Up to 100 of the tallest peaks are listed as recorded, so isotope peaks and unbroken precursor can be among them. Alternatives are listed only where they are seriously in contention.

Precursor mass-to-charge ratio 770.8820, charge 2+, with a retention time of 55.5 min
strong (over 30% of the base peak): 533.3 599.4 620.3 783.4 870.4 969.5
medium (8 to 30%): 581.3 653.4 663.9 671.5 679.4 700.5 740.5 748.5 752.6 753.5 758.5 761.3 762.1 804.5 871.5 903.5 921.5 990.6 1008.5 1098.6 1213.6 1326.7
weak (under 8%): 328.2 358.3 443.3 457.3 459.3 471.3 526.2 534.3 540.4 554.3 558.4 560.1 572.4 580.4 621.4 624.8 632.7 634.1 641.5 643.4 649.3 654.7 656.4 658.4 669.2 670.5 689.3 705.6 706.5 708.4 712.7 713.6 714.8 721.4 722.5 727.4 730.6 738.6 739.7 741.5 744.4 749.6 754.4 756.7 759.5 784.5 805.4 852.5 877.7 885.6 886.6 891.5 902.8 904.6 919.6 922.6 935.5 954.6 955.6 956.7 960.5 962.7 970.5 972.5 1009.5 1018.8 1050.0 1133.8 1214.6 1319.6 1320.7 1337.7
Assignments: {"533.3": "y(5)", "620.3": "y(6) +S", "783.4": "y(7) +Y", "870.4": "y(8) +S", "969.5": "y(9) +V", "1098.6": "y(10) +E", "1213.6": "y(11) +D", "1326.7": "y(12) +I", "663.9": "y(12)²⁺", "328.2": "b(3) +TII", "443.3": "b(4) +D", "572.4": "b(5) +E", "671.5": "b(6) +V", "758.5": "b(7) +S", "921.5": "b(8) +Y", "1008.5": "b(9) +S", "1337.7": "b(12) +PTM", "852.5": "y(8)-H2O", "554.3": "b(5)-H2O", "653.4": "b(6)-H2O", "740.5": "b(7)-H2O", "903.5": "b(8)-H2O", "990.6": "b(9)-H2O", "1319.6": "b(12)-H2O", "643.4": "a(6)", "762.1": "precursor-H2O²⁺", "534.3": "y(5)+i", "621.4": "y(6)+i", "741.5": "b(7)-H2O+i", "759.5": "b(7)+i", "784.5": "y(7)+i", "871.5": "y(8)+i", "904.6": "b(8)-H2O+i", "922.6": "b(8)+i", "970.5": "y(9)+i", "1009.5": "b(9)+i", "1214.6": "y(11)+i", "1320.7": "b(12)-H2O+i"}
Peptide candidates:
#1 TIIDEVSYSPTMGK (0.99)
Calculated monoisotopic mass: 1539.7491 Da
Precursor error: +0.3 ppm
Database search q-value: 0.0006
Protein match: DNA-directed DNA polymerase (SAMN02745229_02097, A0A1M5Z9G0)
Precursor neutral mass: 1539.749 Da
Stretches of unproven order: T1-I2, P10-M12, G13-K14

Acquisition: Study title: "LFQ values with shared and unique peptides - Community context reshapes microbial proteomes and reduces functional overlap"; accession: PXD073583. The sample: medium: YCFA medium. The protein sample was treated with trypsin for digestion. Fragmented by CID. Fragments were measured at unit resolution, so match them within 0.5 m/z.